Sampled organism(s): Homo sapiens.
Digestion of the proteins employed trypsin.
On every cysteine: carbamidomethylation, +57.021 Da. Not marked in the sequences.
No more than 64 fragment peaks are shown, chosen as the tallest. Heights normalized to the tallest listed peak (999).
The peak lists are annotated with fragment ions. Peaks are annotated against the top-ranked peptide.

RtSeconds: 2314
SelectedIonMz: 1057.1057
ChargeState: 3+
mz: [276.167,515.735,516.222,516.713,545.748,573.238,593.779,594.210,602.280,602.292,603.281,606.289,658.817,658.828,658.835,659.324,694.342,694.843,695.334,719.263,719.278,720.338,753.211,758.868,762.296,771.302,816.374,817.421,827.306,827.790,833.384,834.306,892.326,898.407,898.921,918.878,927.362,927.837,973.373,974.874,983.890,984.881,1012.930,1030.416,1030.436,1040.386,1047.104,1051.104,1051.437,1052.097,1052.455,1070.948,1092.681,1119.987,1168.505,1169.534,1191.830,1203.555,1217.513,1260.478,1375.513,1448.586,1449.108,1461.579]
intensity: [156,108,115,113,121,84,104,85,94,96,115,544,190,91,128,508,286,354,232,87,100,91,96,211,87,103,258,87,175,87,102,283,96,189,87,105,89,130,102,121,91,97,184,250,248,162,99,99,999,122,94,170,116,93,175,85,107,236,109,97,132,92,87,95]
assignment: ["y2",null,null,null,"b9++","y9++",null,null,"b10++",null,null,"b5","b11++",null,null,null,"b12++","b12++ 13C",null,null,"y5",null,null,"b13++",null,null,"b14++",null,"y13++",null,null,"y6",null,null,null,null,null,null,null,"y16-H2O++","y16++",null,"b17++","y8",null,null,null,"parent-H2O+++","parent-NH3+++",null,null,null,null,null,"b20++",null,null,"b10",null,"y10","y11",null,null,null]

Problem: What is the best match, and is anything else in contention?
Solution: HLEPEPEEEIIAEDYDDDPVDY[Phospho]EATR - very high, 99%

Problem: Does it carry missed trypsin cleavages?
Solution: Zero missed sites.